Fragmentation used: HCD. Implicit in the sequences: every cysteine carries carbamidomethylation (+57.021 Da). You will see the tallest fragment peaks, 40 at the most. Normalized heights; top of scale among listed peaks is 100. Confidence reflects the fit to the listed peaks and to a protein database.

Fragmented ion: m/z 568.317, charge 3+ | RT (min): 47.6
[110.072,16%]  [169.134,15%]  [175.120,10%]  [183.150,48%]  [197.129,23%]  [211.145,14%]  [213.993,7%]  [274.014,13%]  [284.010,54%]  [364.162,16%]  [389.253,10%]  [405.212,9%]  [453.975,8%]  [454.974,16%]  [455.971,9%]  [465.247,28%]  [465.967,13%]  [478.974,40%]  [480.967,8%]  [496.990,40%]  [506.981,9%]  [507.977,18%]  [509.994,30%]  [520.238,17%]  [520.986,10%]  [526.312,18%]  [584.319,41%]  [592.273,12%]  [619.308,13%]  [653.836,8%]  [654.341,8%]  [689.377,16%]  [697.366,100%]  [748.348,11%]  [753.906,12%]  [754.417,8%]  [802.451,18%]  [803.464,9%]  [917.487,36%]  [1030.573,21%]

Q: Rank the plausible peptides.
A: VPIPEHIDIYHLTR
Confidence in the match: secure

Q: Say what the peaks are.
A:
imm(H) 110.072
a2 169.134
y1 175.120
internal PI-CO 183.150
b2 197.129
internal PI 211.145
internal PEH 364.162
y3 389.253
y11+++ 465.247
y4 526.312
y9++ 584.319
internal PEHID 592.273
y5 689.377
y11++ 697.366
y12++ 753.906
y7 917.487
y8 1030.573